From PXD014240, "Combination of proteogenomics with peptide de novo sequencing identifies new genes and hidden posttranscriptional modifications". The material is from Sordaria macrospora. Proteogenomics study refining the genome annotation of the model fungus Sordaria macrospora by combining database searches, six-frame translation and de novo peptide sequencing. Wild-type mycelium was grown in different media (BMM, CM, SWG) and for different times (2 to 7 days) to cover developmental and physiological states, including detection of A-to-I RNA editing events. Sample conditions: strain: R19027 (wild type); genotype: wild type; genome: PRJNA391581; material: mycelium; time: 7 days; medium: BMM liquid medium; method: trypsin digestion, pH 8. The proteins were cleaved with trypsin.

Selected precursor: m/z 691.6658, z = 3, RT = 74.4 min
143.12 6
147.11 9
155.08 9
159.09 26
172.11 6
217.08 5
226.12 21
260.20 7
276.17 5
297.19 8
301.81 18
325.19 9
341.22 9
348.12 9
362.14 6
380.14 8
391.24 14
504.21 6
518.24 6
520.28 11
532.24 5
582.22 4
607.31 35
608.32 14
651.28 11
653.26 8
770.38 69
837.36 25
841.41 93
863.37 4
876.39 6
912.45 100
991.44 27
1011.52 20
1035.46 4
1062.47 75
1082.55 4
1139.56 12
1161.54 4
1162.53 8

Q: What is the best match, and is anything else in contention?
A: FKEMDWPGAVAAYSEMIK 99%

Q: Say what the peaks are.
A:
y1 +K: 147.11
y2 +I: 260.20
y3 +M: 391.24
y4 +E: 520.28
y5 +S: 607.31
y6 +Y: 770.38
y7 +A: 841.41
y8 +A: 912.45
y9 +V: 1011.52
y10 +A: 1082.55
y11 +G: 1139.56
b2 +FK: 276.17
b5 +EMD: 651.28
b6 +W: 837.36
b8 +PG: 991.44
b9 +A: 1062.47
b10 +V: 1161.54
b4-H2O: 518.24
internal PG: 155.08
internal SE: 217.08
internal PGA: 226.12
internal PGAV: 325.19
internal SEM: 348.12
internal YSE-H2O: 362.14
internal YSE: 380.14
internal KEMD: 504.21
imm(W): 159.09

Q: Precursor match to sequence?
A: That is an error of +0.4 ppm, since the calculated m/z is 691.6655.

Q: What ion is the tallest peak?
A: m/z 912.45 is assigned as y8, that is, the last 8 residues (AAYSEMIK), charge 1+.

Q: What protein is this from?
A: STI1 domain-containing protein (SMACR_01394, A0A8S8ZUE7), residues 395 to 412.